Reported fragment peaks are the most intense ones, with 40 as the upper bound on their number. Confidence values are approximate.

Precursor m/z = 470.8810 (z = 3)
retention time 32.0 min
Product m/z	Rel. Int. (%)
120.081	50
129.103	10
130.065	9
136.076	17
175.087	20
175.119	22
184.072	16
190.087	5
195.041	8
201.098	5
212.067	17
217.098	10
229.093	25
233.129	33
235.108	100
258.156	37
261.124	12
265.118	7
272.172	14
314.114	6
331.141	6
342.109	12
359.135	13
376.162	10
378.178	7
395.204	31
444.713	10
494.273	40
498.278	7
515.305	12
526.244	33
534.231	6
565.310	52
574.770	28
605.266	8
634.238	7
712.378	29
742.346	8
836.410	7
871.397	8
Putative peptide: DFPYEEDSRPR (high)
Elemental formula: C61H87N17O22 | Precursor error: +0.0 ppm | Protein match: Splicing factor 45 (RBM17, Q96I25) | Position in protein: 191-201 | Order taken from the database: D1-F2, E5-D7, S8-R9
Annotation: 175.119 = y1, 272.172 = y2, 515.305 = y4, 258.156 = y4^2+, 444.713 = y7^2+, 526.244 = y8^2+, 574.770 = y9^2+, 498.278 = y4-NH3, 742.346 = y6-NH3, 871.397 = y7-NH3, 235.108 = a2, 233.129 = int PY-CO, 261.124 = int PY, 634.238 = int PYEED, 120.081 = immonium F, 136.076 = immonium Y

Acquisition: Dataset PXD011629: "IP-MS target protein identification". Sample details: material: SDS-PAGE gel band of immunoprecipitate; treatment: immunoprecipitation with monoclonal antibody; extract: antibody pull-down, in-gel digest. The proteins had been digested by trypsin. Which fragmentation method? HCD.